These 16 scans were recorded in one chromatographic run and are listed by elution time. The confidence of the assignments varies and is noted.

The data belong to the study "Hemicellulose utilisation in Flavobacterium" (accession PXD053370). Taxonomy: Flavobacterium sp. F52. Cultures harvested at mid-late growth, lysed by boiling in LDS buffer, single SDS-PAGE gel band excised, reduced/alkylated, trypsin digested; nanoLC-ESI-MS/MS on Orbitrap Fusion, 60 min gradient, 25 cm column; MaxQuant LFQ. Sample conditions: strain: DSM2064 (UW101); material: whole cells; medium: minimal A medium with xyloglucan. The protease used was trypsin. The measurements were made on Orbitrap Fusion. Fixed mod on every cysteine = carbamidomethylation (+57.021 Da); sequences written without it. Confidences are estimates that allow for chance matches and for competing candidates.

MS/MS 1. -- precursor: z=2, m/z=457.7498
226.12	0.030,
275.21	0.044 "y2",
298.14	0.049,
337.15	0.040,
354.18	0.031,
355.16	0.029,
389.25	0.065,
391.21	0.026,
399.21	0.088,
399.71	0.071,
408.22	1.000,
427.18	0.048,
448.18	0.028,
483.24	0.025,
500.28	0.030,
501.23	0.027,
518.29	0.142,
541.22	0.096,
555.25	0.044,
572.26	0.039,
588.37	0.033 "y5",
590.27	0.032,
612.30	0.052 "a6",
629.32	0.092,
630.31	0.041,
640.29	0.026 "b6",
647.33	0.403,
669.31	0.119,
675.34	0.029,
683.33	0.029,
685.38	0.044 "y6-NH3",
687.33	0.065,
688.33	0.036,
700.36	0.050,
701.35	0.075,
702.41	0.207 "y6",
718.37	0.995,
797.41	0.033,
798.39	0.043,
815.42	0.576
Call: DPNEALKK (tentative)

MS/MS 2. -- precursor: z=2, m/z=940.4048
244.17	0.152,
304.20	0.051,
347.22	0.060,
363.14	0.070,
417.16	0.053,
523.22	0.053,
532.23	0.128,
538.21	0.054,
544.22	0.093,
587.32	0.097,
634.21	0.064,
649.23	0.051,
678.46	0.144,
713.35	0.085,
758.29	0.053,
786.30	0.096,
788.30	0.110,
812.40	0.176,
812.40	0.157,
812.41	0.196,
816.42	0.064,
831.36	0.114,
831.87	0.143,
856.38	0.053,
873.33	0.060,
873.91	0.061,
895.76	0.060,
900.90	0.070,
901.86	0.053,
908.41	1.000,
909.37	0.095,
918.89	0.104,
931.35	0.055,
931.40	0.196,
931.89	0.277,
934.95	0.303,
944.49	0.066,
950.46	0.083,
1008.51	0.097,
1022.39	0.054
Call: unassigned

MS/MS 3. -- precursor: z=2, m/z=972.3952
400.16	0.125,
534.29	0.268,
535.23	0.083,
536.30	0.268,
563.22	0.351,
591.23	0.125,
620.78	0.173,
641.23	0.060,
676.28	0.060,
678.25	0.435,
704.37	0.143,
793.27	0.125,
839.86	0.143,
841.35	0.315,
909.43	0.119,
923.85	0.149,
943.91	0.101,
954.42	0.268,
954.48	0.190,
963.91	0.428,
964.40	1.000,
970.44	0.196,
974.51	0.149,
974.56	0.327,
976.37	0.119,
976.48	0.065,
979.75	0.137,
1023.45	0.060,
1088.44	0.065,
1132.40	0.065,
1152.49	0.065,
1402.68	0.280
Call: not identified

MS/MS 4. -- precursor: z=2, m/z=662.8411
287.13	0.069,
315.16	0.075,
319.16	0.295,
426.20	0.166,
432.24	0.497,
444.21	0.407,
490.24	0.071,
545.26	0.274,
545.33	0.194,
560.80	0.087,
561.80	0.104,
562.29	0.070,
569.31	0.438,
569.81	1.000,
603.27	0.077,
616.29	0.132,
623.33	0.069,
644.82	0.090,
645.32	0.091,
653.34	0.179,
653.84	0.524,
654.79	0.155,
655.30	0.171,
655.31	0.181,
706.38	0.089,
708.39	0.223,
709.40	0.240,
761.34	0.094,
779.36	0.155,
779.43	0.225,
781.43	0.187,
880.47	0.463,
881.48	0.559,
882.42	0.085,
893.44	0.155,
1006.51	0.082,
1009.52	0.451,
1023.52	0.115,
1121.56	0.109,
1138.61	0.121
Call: unassigned
Seems to contain ions of: GEKETAYILDGK, charge 2, m/z 662.34; its peaks: b3 315.16, y3 319.16, y4 432.24, b4 444.21, b5 545.26, y5 545.33, b6 616.29, y6 708.39, b7 779.36, y7 779.43, y8 880.47, y9 1009.52

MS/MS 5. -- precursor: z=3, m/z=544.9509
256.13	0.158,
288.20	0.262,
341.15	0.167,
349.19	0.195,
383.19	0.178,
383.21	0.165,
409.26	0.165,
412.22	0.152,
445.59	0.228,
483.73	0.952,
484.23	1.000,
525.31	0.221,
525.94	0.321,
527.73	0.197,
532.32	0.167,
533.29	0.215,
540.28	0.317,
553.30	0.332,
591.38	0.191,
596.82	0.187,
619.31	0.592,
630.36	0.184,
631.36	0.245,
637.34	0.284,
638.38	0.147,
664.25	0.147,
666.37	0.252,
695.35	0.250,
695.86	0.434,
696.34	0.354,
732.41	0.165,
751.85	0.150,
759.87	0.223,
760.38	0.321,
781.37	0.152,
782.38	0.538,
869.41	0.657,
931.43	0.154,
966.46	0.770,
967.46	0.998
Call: unassigned
Seems to contain ions of: GPGEVLLPSYGSGDKR, charge 3, m/z 544.61; its peaks: b4 341.15, b6 553.30, y6 619.31, y7 782.38, y8 869.41, y9 966.46

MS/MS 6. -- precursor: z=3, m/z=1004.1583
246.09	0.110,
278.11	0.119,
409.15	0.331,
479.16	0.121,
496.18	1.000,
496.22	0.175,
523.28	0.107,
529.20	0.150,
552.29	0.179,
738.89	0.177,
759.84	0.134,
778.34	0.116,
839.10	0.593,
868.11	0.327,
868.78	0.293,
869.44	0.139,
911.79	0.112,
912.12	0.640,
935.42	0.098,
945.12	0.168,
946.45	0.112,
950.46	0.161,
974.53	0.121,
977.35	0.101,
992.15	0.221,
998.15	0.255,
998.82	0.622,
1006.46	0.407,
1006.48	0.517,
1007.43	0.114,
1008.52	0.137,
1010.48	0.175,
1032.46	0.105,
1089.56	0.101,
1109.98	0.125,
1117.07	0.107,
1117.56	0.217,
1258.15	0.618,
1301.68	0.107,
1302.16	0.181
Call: unidentified

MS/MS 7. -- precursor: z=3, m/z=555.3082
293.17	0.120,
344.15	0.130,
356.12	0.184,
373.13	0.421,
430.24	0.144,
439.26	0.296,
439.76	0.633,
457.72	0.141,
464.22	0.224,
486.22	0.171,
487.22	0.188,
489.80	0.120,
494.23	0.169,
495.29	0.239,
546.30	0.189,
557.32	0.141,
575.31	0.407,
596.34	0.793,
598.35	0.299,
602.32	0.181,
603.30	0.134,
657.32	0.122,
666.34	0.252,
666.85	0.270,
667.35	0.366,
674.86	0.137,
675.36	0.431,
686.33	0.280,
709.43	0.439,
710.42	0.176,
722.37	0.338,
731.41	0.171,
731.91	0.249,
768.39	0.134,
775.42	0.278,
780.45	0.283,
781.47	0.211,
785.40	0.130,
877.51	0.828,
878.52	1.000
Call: none found

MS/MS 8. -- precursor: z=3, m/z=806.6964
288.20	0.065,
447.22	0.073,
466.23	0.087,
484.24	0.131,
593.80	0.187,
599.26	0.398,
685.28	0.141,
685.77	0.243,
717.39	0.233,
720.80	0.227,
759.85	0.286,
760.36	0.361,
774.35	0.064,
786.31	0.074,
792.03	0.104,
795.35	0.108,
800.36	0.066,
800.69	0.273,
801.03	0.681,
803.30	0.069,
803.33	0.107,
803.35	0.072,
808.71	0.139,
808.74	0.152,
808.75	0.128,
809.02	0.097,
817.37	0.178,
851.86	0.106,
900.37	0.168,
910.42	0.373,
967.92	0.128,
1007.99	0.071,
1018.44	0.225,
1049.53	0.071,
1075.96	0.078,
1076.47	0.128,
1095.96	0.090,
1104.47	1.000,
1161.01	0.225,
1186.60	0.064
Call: no reliable match

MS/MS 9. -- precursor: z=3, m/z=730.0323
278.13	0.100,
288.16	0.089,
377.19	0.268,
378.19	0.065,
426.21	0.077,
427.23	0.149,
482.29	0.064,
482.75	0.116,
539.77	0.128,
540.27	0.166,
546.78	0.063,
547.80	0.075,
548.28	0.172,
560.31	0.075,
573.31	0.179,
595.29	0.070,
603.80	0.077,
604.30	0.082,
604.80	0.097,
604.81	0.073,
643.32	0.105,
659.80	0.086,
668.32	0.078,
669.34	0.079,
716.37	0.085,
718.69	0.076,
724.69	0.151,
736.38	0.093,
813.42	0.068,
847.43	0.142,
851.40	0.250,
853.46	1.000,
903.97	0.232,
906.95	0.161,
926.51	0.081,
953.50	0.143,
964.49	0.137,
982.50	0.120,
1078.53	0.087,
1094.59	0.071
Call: no peptide assigned

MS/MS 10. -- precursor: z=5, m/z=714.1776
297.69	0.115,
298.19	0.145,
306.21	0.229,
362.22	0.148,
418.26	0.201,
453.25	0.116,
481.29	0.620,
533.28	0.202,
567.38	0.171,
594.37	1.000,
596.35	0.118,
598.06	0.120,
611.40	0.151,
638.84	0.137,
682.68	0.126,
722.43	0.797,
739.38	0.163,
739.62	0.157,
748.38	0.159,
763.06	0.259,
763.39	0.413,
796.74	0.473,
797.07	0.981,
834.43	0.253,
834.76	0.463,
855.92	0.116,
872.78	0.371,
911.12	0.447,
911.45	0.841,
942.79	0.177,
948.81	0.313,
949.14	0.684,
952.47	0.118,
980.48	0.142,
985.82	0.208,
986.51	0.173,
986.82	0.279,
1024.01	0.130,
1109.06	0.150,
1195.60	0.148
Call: unassigned

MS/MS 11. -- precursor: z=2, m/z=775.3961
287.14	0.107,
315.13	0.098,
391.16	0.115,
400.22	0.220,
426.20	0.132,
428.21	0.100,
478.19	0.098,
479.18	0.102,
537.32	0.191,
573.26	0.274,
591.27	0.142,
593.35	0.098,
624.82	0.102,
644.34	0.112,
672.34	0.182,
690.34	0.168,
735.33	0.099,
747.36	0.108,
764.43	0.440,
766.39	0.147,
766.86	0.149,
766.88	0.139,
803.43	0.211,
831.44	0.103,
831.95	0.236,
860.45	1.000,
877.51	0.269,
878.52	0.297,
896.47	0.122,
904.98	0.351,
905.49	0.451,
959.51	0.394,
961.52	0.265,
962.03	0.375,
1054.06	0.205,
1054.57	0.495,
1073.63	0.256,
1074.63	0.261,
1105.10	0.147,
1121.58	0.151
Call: not identified

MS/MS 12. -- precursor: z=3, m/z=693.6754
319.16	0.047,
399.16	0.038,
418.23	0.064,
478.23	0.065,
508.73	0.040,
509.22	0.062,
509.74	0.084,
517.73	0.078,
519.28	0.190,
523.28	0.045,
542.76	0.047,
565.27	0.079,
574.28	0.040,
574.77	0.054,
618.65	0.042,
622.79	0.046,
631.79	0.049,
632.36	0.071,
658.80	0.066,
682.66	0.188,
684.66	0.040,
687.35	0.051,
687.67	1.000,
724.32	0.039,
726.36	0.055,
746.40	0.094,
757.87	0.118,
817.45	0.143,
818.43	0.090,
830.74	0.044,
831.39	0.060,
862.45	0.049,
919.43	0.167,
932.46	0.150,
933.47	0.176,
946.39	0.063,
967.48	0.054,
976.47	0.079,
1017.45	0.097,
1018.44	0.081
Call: no confident match

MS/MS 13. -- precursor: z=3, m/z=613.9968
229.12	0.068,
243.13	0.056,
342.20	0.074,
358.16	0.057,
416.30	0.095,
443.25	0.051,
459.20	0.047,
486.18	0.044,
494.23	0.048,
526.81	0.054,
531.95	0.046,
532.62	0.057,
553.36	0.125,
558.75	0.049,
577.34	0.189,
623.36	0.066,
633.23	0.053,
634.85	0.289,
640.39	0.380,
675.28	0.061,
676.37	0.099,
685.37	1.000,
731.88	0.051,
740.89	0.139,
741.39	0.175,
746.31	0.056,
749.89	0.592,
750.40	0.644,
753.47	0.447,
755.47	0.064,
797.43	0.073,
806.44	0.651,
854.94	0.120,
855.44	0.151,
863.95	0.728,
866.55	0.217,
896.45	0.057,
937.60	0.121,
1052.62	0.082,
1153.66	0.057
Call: no reliable match

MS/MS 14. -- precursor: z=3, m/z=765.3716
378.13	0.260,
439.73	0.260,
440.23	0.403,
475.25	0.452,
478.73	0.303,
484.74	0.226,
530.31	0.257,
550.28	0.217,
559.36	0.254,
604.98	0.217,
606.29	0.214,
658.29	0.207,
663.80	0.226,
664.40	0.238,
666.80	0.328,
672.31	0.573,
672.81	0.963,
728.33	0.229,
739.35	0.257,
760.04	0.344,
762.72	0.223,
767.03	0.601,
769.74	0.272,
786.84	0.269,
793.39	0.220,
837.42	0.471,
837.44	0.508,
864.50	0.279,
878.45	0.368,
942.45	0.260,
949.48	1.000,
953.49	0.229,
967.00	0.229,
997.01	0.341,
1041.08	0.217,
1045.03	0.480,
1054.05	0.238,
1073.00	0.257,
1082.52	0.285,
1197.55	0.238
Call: not identified

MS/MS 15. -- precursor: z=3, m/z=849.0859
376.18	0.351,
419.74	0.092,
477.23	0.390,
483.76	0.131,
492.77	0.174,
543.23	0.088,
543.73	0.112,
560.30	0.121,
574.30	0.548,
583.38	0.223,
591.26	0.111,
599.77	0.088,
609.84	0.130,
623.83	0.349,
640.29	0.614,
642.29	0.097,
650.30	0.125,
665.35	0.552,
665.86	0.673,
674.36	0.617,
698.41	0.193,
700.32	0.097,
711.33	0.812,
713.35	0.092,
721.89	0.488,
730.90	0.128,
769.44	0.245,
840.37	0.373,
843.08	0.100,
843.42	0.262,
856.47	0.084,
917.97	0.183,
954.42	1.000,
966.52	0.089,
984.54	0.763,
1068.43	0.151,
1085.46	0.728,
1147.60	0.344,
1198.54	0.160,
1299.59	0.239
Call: not identified
Seems to contain ions of: KIDLLDASQYVTIMNEAYTNGGK, charge 3, m/z 848.75; its peaks: b5 583.38, b6 698.41, b7 769.44, b9 984.54, b10 1147.60

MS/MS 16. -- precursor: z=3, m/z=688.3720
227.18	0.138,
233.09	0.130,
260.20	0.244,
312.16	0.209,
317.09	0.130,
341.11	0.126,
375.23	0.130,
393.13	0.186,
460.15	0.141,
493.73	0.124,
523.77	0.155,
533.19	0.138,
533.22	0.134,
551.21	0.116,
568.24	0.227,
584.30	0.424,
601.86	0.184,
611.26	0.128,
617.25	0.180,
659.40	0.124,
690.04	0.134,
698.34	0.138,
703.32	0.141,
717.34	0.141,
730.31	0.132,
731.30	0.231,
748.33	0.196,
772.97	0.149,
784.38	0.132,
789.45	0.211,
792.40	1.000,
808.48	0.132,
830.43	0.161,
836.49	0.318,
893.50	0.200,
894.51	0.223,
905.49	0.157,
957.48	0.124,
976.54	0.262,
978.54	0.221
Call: no confident match